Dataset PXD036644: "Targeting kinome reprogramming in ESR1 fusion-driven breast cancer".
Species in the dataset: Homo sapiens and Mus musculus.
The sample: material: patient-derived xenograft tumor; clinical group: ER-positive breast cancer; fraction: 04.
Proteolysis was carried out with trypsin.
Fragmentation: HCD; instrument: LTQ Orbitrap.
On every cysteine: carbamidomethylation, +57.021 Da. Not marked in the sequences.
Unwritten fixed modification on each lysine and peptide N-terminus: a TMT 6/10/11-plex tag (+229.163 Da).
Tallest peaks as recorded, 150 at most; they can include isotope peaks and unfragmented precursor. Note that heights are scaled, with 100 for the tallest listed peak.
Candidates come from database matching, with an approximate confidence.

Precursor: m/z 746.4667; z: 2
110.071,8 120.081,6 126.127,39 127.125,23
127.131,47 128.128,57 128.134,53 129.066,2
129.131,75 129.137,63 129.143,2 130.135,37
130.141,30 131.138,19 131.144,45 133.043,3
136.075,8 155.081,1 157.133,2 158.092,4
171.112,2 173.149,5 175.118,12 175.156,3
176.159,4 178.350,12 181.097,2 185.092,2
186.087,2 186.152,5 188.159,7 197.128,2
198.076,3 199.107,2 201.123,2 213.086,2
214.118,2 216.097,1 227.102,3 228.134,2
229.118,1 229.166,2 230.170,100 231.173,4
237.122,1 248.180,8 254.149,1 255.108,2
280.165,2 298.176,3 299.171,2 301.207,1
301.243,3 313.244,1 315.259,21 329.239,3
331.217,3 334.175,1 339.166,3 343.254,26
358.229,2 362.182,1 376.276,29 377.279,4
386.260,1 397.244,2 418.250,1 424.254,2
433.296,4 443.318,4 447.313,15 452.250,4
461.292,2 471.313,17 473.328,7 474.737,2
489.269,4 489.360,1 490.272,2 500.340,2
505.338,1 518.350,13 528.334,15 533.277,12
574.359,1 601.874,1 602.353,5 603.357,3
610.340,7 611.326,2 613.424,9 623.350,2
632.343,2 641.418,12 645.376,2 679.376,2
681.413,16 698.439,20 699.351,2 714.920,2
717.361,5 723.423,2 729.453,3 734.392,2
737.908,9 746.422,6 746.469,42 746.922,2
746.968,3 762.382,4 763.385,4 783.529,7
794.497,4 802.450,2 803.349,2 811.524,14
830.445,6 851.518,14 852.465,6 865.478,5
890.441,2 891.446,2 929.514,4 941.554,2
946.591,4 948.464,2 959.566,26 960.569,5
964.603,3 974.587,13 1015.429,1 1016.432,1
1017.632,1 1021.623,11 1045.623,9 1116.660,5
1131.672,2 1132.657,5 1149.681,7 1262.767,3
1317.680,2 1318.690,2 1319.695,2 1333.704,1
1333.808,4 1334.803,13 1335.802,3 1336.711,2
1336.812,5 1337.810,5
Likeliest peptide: IQGLGLYAAK (99%)
Molecular formula: C64[13C]8H120N14[15N]2O17
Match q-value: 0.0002
Labelled peaks: intact tag at 230.170, tag reporter at 129.131, tag reporter at 129.137, tag reporter at 128.128, tag reporter at 128.134, tag reporter at 127.131, tag reporter at 131.144, prec^2 at 746.469, tag reporter at 126.127, tag reporter at 130.135, tag reporter at 130.141, y1 at 376.276, b1 at 343.254, tag reporter at 127.125, a1 at 315.259, b5 at 698.439, tag reporter at 131.138, b2 at 471.313, y4 at 681.413, b3 at 528.334, y2 at 447.313, y6 at 851.518, b6 at 811.524, y3 at 518.350, b7 at 974.587, b4 at 641.418, y8 at 1021.623, b8 at 1045.623, a4 at 613.424, imm(Y) at 136.075, a6 at 783.529, y9 at 1149.681, y9-NH3 at 1132.657, b9 at 1116.660, y5 at 794.497, internal QG-CO at 158.092, intact tag isotope at 231.173, a7 at 946.591, a2 at 443.318, y1 isotope at 377.279, prec^2 isotope at 746.968, y7 at 964.603, a3 at 500.340, internal QGL at 299.171, internal QG at 186.087, internal GLG at 228.134, internal GL at 171.112, tag reporter at 129.143, internal GLY at 334.175, a8 at 1017.632